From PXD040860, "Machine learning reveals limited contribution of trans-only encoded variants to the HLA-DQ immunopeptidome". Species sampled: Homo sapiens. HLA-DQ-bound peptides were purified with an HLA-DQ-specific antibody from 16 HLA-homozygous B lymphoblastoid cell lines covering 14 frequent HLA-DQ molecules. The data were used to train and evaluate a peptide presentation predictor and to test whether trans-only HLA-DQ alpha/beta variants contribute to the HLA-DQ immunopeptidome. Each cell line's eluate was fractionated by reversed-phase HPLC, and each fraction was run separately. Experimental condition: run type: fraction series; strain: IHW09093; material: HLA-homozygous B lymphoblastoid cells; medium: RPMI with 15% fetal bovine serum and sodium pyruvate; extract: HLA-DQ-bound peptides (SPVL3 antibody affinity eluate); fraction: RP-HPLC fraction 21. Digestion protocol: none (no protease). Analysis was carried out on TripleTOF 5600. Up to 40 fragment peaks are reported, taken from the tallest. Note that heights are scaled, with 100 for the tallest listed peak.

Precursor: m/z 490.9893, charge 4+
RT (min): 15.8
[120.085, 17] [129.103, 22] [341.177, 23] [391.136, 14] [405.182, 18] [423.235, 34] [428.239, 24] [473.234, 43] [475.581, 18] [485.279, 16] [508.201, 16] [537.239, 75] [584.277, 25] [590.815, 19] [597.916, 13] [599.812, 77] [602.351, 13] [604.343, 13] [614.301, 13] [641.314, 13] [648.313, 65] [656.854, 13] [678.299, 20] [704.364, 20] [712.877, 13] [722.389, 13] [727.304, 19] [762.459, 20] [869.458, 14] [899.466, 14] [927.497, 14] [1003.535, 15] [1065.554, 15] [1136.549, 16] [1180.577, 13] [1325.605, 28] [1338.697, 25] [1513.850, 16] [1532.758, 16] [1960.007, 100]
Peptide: EDLKVHFLTDPENEM[+15.9949]K
Conf.: 90%
PTMs: oxidation on M15
Calculated mass: 1959.9248 Da
Mass error: +1.7 ppm
Matched intensity: 32%
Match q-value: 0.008
Source protein: Tumor necrosis factor alpha-induced protein 3 (TNFAIP3, P21580)
Protein positions: 284-299
Precursor neutral mass: 1959.928 Da
Residues whose order the peaks leave open: E1-H6, L8-D10, P11-E12, N13-K16
Ions assigned:
[120.085, 17][none] [129.103, 22][y1-H2O] [341.177, 23][none] [391.136, 14][int(NEM[+15.9949])] [405.182, 18][y3-H2O] [423.235, 34][none] [428.239, 24][none] [473.234, 43][y4-CH4SO] [475.581, 18][b12+++] [485.279, 16][none] [508.201, 16][none] [537.239, 75][y4] [584.277, 25][none] [590.815, 19][b10-H2O++] [597.916, 13][none] [599.812, 77][b10++] [602.351, 13][none] [604.343, 13][none] [614.301, 13][none] [641.314, 13][none] [648.313, 65][none] [656.854, 13][none] [678.299, 20][none] [704.364, 20][none] [712.877, 13][none] [722.389, 13][b6] [727.304, 19][none] [762.459, 20][none] [869.458, 14][b7] [899.466, 14][none] [927.497, 14][none] [1003.535, 15][none] [1065.554, 15][none] [1136.549, 16][none] [1180.577, 13][none] [1325.605, 28][none] [1338.697, 25][none] [1513.850, 16][none] [1532.758, 16][none] [1960.007, 100][none]